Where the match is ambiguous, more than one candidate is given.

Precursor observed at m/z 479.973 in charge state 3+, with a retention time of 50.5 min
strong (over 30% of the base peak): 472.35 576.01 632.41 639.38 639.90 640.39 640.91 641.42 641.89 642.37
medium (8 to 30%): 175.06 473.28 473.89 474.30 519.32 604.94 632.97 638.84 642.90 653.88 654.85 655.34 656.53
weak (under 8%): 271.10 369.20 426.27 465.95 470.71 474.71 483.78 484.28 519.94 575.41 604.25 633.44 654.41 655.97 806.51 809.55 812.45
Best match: [TMTpro]-K[TMTpro]NDAILR 0.99
Theoretical neutral mass: 1436.8960 Da
Intensity explained: 24%
Bonds covered: 6 of 6
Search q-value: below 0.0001
Protein: TetR-family transcriptional regulator (KY5_3526, A0A291QAR2)
Protein positions: 82-88
Taxon: Streptomyces formicae
Order taken from the database: none
Peak identities: 175.06 [y(1)], 472.35 [y(4)], 369.20 [b(1)++], 426.27 [b(2)++], 483.78 [b(3)++], 519.32 [b(4)++], 576.01 [b(5)++], 632.41 [b(6)++], 271.10 [y(2)-NH3], 474.30 [prec-H2O+++], 473.28 [y(4) isotope]

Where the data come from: The analysed material came from Streptomyces formicae. Proteins were subjected to digestion with trypsin. Acquisition details: instrument Orbitrap Eclipse, fragmentation CID. Low-resolution MS/MS; allow 0.5 m/z on fragment masses.